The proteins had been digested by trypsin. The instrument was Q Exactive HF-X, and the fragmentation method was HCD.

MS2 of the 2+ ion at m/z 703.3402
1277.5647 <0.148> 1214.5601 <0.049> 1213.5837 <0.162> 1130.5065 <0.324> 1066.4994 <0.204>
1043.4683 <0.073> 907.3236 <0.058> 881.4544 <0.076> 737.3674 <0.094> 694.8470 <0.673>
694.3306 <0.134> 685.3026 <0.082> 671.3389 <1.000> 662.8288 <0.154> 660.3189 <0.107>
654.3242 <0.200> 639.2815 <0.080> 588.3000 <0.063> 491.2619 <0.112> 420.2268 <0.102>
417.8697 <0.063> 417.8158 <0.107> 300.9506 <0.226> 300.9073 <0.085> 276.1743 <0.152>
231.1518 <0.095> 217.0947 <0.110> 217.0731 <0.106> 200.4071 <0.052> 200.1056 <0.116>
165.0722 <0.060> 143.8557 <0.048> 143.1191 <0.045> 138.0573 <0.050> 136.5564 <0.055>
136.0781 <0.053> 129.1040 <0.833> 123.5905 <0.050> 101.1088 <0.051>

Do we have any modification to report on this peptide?
Yes. Modification entry: oxidation on M7.

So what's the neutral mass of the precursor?
1404.666 Da, which is the difference m/z − 1.00728 multiplied by 2.

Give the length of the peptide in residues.
Peptide length = 13 residues.

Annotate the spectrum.
491.2619 is y5; 654.3242 is y6; 1043.4683 is y10; 1130.5065 is y11; 1277.5647 is y12; 639.2815 is y12²⁺; 276.1743 is b2; 420.2268 is b4; 737.3674 is y7-CH4SO; 1066.4994 is y11-CH4SO; 101.1088 is a1; 671.3389 is precursor-CH4SO²⁺; 694.3306 is precursor-H2O²⁺; 136.0781 is immonium Y

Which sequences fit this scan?
KFSGNAM[Oxidation]YATSGR (prob. 0.99)

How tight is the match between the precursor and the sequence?
The mass error is +14.4 ppm, as the calculated m/z is 703.3301.

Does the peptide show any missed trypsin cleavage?
Missed after K1; count 1.